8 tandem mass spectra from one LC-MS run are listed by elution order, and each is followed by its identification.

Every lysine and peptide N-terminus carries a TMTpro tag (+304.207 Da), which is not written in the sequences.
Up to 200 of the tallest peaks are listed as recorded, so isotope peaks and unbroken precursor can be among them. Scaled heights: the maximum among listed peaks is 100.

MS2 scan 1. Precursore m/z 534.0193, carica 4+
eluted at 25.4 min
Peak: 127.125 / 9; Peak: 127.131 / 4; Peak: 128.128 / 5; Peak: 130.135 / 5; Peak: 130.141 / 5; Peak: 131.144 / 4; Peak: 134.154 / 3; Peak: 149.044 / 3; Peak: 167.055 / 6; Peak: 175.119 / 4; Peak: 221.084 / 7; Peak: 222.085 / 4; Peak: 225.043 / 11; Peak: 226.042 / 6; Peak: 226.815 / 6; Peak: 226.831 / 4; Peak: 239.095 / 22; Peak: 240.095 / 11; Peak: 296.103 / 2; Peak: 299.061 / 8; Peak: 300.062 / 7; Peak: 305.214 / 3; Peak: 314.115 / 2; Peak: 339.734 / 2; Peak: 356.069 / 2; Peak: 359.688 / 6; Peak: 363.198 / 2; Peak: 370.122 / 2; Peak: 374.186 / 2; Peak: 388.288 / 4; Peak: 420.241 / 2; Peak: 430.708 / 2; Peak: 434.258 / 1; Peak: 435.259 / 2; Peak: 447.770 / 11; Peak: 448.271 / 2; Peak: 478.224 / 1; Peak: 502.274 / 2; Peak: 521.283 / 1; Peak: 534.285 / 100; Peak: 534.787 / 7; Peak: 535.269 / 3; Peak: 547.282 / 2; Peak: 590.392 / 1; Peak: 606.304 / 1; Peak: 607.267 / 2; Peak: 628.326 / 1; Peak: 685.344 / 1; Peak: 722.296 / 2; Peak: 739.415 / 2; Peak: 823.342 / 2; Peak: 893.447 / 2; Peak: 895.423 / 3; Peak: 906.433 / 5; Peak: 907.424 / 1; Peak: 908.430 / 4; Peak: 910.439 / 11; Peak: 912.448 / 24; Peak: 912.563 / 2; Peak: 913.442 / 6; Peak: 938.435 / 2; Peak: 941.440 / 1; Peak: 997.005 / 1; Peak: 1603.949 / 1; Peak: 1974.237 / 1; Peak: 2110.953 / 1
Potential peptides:
  DDATGNKTDEDSTR (confidence 0.90)
Mods: only the fixed ones; Error: +0.1 ppm
Fragment ions:
127.125	reporter ion
127.131	reporter ion
128.128	reporter ion
130.135	reporter ion
130.141	reporter ion
131.144	reporter ion
134.154	reporter ion
175.119	y1
305.214	whole tag
363.198	y3
420.241	b1
478.224	y4
606.304	b3
607.267	y5
628.326	y8++
685.344	y9++
722.296	y6
823.342	y7

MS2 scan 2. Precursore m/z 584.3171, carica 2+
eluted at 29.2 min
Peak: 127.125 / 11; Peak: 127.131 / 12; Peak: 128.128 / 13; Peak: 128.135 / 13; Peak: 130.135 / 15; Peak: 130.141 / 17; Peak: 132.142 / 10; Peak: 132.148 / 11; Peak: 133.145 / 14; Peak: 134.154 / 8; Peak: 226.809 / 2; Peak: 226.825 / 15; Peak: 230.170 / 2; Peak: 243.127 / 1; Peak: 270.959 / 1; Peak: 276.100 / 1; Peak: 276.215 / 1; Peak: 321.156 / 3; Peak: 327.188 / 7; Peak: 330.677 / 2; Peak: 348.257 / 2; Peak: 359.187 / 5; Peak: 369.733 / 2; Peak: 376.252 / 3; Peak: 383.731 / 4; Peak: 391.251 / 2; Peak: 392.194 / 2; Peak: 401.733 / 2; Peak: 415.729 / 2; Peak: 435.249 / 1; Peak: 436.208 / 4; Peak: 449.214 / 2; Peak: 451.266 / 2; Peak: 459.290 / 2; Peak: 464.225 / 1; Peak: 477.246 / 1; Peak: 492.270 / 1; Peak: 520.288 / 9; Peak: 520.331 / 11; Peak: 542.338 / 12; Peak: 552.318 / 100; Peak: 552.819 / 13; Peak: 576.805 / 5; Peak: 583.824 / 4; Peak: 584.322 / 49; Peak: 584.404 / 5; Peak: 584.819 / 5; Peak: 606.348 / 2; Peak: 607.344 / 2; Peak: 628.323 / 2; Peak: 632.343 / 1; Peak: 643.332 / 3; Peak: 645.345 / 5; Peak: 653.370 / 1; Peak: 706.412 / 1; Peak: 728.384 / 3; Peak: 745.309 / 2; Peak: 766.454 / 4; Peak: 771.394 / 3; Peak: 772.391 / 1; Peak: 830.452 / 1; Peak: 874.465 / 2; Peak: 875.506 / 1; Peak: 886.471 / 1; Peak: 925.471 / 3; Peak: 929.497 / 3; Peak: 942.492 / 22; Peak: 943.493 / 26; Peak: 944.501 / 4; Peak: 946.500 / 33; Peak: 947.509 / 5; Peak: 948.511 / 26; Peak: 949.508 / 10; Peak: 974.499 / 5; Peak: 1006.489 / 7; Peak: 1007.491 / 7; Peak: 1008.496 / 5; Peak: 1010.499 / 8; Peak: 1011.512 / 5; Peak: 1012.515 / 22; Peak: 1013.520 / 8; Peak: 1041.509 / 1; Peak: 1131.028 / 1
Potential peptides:
  AM(ox)HGLYR (confidence 0.90)
Mods: oxidation on M2; Error: +0.5 ppm
Fragment ions:
127.125	reporter ion
127.131	reporter ion
128.128	reporter ion
128.135	reporter ion
130.135	reporter ion
130.141	reporter ion
132.142	reporter ion
132.148	reporter ion
133.145	reporter ion
134.154	reporter ion
321.156	y2-NH3
348.257	a1
359.187	b4++
376.252	b1
415.729	b5++
451.266	y3
459.290	b2-CH4SO
552.318	p-CH4SO++
552.819	p-CH4SO++ iso1
628.323	y5-NH3
645.345	y5
653.370	b4-CH4SO
728.384	y6-CH4SO
766.454	b5-CH4SO
830.452	b5

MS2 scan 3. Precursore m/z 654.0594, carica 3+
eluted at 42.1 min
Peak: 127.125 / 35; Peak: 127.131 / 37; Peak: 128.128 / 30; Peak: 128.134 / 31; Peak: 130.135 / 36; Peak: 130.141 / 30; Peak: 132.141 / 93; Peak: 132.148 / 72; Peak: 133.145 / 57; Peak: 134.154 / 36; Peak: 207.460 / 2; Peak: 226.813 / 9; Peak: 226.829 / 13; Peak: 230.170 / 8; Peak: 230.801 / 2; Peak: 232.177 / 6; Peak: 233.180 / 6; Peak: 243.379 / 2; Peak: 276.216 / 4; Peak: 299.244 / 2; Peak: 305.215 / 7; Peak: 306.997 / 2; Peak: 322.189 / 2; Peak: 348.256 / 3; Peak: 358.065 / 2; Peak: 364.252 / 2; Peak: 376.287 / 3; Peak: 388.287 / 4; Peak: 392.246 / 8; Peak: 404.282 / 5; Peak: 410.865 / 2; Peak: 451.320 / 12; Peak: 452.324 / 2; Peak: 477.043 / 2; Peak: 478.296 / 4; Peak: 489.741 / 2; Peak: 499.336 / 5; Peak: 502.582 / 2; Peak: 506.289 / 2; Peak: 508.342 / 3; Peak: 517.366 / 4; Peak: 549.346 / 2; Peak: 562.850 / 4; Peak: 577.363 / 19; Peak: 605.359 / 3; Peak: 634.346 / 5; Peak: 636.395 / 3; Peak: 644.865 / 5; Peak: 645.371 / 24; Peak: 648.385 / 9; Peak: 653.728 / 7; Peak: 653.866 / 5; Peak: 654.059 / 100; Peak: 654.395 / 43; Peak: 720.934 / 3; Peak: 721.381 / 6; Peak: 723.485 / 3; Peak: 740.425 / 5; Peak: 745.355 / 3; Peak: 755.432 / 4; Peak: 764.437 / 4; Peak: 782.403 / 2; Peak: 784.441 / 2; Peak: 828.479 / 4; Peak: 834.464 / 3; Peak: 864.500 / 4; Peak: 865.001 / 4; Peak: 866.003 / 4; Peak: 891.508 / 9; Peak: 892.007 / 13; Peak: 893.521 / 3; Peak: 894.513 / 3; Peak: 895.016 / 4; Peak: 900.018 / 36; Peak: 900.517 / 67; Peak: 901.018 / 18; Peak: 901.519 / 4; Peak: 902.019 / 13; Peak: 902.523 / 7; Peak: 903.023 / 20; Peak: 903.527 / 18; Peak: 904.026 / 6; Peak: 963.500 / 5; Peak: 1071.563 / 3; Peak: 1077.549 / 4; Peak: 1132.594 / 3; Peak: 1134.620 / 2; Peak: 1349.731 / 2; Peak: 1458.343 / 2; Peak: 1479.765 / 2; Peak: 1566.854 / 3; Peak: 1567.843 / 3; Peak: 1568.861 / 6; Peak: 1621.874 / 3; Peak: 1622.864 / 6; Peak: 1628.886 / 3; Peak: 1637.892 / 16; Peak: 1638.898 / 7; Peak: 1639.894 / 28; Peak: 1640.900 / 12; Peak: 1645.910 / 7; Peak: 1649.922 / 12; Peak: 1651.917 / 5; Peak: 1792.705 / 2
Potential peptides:
  SQNSLENKK (confidence 0.90)
Mods: only the fixed ones; Error: -0.4 ppm
Fragment ions:
127.125	reporter ion
127.131	reporter ion
128.128	reporter ion
128.134	reporter ion
130.135	reporter ion
130.141	reporter ion
132.141	reporter ion
132.148	reporter ion
133.145	reporter ion
134.154	reporter ion
305.215	whole tag
364.252	a1
392.246	b1
451.320	y1
452.324	y1 iso1
499.336	y3++
634.346	b3
648.385	p-NH3+++
654.059	p+++
654.395	p+++ iso1
720.934	y7++
721.381	b4
755.432	b8++
834.464	b5
963.500	b6
1077.549	b7

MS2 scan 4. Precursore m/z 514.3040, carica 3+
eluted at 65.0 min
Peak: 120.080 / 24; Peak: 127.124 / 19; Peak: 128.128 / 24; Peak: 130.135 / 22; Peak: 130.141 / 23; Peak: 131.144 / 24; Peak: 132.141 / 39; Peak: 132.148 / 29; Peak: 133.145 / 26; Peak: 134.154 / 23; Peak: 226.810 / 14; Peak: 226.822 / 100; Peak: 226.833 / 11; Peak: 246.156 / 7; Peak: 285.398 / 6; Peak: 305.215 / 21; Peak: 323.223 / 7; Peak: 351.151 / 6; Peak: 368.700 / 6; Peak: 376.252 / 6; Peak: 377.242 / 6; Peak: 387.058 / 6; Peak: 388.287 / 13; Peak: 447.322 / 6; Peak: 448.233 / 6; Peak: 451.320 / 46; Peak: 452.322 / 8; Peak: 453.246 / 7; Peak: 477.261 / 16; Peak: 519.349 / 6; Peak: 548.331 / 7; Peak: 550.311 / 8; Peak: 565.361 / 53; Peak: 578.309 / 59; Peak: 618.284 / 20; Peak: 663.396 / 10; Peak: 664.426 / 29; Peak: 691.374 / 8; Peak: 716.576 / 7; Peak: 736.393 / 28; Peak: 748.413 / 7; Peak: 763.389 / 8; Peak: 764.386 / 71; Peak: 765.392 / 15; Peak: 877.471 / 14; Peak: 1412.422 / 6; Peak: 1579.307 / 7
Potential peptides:
  GDTWIVNK (confidence 0.99)
Mods: only the fixed ones; Error: -0.3 ppm
Fragment ions:
127.124	reporter ion
128.128	reporter ion
130.135	reporter ion
130.141	reporter ion
131.144	reporter ion
132.141	reporter ion
132.148	reporter ion
133.145	reporter ion
134.154	reporter ion
305.215	whole tag
451.320	y1
452.322	y1 iso1
477.261	b2
548.331	y2-NH3
550.311	a3
565.361	y2
578.309	b3
664.426	y3
736.393	a4
764.386	b4
765.392	b4 iso1
877.471	b5

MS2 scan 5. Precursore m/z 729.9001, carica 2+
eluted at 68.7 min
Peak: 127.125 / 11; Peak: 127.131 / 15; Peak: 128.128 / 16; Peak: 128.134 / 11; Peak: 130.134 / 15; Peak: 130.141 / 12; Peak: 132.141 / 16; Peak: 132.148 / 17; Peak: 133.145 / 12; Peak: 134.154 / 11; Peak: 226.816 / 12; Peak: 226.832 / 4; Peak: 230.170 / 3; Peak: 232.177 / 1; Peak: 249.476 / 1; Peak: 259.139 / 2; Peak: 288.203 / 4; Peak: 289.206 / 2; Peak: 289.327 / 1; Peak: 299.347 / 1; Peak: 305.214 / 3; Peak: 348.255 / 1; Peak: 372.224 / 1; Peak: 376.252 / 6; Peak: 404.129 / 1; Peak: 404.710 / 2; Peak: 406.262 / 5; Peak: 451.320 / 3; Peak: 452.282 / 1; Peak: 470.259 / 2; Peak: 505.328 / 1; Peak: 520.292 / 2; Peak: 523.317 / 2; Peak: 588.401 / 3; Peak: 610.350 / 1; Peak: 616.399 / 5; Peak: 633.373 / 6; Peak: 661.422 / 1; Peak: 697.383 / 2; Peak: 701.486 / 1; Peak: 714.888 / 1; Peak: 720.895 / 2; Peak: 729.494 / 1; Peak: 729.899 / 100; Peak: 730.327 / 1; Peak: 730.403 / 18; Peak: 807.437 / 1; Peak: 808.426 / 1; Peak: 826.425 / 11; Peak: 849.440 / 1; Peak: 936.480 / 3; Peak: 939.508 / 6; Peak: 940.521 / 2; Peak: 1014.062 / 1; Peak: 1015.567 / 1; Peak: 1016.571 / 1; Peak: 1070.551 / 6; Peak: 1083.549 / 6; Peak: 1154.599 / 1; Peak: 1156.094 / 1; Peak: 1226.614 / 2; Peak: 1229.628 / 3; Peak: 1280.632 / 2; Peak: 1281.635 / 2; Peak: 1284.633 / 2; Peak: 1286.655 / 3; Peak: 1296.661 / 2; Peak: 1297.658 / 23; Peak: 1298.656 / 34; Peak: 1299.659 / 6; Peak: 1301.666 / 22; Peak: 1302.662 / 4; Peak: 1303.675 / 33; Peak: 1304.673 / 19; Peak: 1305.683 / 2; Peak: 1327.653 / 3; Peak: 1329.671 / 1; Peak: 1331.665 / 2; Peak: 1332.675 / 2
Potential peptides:
  AFSSEIMITR (confidence 0.99)
Mods: only the fixed ones; Error: -1.1 ppm
Fragment ions:
127.125	reporter ion
127.131	reporter ion
128.128	reporter ion
128.134	reporter ion
130.134	reporter ion
130.141	reporter ion
132.141	reporter ion
132.148	reporter ion
133.145	reporter ion
134.154	reporter ion
259.139	y2-NH3
305.214	whole tag
348.255	a1
372.224	y3-NH3
376.252	b1
520.292	y4
523.317	b2
610.350	b3
633.373	y5
697.383	b4
720.895	p-H2O++
729.899	p++
730.403	p++ iso1
826.425	b5
849.440	y7
936.480	y8
939.508	b6
1070.551	b7
1083.549	y9

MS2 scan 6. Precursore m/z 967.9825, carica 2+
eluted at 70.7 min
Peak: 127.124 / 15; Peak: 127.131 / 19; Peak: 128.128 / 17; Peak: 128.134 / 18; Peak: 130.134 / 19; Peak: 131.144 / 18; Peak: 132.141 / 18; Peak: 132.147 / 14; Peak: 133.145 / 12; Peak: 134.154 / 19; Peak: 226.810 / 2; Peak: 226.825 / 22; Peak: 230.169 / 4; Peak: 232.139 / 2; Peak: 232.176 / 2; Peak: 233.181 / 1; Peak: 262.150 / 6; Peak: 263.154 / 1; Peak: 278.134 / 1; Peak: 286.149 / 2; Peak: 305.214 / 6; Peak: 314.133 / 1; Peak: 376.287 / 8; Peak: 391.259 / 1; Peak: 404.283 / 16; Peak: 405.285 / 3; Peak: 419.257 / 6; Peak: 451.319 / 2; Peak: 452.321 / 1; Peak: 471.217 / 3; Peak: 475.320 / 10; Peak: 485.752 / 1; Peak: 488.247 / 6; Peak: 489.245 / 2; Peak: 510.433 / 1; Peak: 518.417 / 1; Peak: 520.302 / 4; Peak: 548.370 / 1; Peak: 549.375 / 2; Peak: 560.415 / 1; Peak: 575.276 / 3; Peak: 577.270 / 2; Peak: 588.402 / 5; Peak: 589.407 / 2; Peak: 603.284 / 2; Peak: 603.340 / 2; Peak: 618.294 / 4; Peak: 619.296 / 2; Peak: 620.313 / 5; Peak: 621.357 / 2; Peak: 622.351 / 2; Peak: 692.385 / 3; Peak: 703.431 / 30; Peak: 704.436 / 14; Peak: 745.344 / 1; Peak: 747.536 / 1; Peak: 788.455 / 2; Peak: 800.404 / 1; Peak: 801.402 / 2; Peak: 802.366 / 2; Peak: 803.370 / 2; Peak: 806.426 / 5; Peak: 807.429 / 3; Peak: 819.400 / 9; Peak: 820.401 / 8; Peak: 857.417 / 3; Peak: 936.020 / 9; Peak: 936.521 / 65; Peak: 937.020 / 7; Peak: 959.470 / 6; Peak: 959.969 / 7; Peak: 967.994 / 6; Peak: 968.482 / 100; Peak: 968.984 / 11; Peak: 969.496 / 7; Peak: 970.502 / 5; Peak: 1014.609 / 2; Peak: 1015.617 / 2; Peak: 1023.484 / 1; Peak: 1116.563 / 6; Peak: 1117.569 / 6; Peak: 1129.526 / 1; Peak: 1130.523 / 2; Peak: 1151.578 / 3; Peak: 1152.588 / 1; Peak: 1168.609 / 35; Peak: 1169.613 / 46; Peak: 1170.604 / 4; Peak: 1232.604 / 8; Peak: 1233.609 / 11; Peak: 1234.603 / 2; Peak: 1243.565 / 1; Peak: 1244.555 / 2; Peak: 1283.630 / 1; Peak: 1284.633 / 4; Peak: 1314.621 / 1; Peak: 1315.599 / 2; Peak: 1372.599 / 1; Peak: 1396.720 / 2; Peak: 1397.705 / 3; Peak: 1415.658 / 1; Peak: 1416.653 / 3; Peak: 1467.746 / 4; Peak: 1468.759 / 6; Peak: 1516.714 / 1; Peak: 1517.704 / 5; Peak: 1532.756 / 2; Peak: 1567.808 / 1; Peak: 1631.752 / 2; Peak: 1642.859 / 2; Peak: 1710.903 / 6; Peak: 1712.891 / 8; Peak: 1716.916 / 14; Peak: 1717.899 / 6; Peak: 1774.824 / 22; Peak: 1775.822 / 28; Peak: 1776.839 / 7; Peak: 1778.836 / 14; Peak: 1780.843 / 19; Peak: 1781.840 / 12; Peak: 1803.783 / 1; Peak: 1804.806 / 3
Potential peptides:
  NTTANYFPFSPESR (confidence 0.90)
Mods: only the fixed ones; Error: +0.5 ppm
Fragment ions:
127.124	reporter ion
127.131	reporter ion
128.128	reporter ion
128.134	reporter ion
130.134	reporter ion
131.144	reporter ion
132.141	reporter ion
132.147	reporter ion
133.145	reporter ion
134.154	reporter ion
262.150	y2
263.154	y2 iso1
305.214	whole tag
391.259	a1
419.257	b1
471.217	y4-NH3
488.247	y4
520.302	b2
575.276	y5
603.340	b3-H2O
621.357	b3
692.385	b4
801.402	y7-H2O
802.366	y7-NH3
806.426	b5
807.429	b5 iso1
819.400	y7
820.401	y7 iso1
959.470	p-NH3++
959.969	p-NH3++ iso1
1116.563	b7
1117.569	b7 iso1
1129.526	y9
1243.565	y10
1314.621	y11
1415.658	y12
1516.714	y13
Further peaks fit a co-eluting peptide: VALDPLTGPM(ox)PYQGR [z=2] - y2 232.139, b2 475.320, b3 588.402, y5 620.313, b4 703.431, b7 1014.609, y11 1232.604

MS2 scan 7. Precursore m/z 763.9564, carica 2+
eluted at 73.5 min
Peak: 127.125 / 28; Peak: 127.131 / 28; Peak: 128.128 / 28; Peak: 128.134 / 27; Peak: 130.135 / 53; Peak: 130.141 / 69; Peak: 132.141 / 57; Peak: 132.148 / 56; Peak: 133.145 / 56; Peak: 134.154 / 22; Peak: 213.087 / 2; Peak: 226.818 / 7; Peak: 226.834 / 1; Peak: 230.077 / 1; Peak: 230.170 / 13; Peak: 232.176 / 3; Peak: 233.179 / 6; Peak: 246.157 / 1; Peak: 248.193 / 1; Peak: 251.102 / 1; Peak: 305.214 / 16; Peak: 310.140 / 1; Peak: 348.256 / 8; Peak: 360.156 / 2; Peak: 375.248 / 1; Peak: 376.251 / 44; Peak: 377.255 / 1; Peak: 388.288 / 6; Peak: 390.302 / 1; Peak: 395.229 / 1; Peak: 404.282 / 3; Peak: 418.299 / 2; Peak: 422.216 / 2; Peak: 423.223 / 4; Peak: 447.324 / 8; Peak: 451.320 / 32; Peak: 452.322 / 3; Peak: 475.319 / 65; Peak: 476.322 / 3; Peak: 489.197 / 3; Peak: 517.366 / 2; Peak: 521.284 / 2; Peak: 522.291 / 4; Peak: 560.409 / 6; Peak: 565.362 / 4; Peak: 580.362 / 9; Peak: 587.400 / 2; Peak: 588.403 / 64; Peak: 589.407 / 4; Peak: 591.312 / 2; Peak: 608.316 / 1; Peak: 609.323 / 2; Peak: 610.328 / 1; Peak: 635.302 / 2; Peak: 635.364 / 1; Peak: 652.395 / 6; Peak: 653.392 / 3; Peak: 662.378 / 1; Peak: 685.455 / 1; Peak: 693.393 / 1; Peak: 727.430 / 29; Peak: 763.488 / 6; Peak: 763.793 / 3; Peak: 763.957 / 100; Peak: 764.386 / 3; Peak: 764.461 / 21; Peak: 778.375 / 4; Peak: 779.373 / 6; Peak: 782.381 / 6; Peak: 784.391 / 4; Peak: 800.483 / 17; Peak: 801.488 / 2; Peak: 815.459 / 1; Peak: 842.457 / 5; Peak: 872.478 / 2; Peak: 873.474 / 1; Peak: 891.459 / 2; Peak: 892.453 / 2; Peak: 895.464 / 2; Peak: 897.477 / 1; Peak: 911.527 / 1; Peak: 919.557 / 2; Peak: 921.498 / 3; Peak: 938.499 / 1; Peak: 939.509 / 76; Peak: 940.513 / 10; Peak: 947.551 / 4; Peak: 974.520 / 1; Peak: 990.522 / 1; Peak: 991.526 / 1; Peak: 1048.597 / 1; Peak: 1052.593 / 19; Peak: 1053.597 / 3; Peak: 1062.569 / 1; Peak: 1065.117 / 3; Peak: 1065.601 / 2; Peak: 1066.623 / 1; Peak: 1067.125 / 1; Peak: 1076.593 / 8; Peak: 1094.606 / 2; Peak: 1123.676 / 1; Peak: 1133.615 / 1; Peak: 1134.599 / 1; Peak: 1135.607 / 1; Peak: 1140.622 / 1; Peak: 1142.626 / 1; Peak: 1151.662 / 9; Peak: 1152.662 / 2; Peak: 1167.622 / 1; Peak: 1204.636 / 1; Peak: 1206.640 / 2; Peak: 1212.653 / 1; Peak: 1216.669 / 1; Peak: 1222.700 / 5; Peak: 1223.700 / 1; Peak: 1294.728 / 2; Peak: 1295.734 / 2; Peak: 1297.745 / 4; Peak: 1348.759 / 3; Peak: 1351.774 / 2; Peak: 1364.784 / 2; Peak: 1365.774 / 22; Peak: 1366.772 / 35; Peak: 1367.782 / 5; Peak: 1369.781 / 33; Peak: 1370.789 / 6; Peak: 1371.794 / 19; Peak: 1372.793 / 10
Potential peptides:
  AVLPDFEK (confidence 0.99)
Mods: only the fixed ones; Error: -1.2 ppm
Fragment ions:
127.125	reporter ion
127.131	reporter ion
128.128	reporter ion
128.134	reporter ion
130.135	reporter ion
130.141	reporter ion
132.141	reporter ion
132.148	reporter ion
133.145	reporter ion
134.154	reporter ion
213.087	internal-PD
305.214	whole tag
348.256	a1
360.156	internal-PDF
376.251	b1
377.255	b1 iso1
447.324	a2
451.320	y1
452.322	y1 iso1
475.319	b2
476.322	b2 iso1
489.197	internal-PDFE
560.409	a3
580.362	y2
588.403	b3
589.407	b3 iso1
685.455	b4
727.430	y3
763.957	p++
764.461	p++ iso1
800.483	b5
801.488	b5 iso1
842.457	y4
919.557	a6
921.498	y5-H2O
939.509	y5
940.513	y5 iso1
947.551	b6
1048.597	a7
1052.593	y6
1053.597	y6 iso1
1076.593	b7
1151.662	y7
1152.662	y7 iso1

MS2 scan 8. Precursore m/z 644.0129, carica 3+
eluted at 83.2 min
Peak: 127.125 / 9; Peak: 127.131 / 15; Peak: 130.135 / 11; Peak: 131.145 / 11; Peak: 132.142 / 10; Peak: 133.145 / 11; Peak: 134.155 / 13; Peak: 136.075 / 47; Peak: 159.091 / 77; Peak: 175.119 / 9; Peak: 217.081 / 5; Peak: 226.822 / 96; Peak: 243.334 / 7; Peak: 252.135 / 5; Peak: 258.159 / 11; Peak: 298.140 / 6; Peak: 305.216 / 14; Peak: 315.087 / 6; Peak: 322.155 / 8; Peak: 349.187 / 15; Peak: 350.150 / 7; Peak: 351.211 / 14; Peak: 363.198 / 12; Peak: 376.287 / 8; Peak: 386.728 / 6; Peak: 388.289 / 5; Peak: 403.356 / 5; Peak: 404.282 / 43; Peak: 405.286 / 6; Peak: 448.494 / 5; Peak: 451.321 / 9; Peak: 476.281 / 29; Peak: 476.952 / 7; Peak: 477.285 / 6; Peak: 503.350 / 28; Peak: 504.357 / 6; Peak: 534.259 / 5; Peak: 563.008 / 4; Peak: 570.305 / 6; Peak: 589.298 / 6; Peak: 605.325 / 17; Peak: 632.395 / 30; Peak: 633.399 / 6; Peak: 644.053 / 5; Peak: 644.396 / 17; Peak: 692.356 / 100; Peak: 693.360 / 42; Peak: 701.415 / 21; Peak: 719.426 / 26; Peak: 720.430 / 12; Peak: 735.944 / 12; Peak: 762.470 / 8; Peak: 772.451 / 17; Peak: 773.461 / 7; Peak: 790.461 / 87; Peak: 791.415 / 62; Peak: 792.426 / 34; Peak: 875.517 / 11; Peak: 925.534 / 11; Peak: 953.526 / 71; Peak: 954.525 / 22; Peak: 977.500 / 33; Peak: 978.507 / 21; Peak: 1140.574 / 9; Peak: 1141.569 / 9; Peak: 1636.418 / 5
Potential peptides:
  VVESAYWVSELSTR (confidence 0.99)
Mods: only the fixed ones; Error: +0.0 ppm
Fragment ions:
127.125	reporter ion
127.131	reporter ion
130.135	reporter ion
131.145	reporter ion
132.142	reporter ion
133.145	reporter ion
134.155	reporter ion
136.075	imm Y
159.091	imm W
175.119	y1
217.081	internal-ES
258.159	y2-H2O
305.216	whole tag
322.155	internal-YW-CO
350.150	internal-YW
363.198	y3
376.287	a1
404.282	b1
405.286	b1 iso1
476.281	y4
477.285	y4 iso1
503.350	b2
504.357	b2 iso1
605.325	y5
632.395	b3
633.399	b3 iso1
692.356	y6
693.360	y6 iso1
701.415	b4-H2O
719.426	b4
720.430	b4 iso1
762.470	a5
772.451	b5-H2O
773.461	b5-H2O iso1
790.461	b5
925.534	a6
953.526	b6
954.525	b6 iso1
977.500	y8
978.507	y8 iso1
1140.574	y9
1141.569	y9 iso1

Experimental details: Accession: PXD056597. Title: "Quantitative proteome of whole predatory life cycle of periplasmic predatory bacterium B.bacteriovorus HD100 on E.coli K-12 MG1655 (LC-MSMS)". Material from Bdellovibrio bacteriovorus HD100 was analysed. Recorded for this sample: strain: HD100 and K-12 MG1655; material: cell pellet; genotype: wild type; medium: Ca/HEPES buffer. Peptides were generated by digestion with trypsin. The experiment used Orbitrap Fusion Lumos as its mass spectrometer.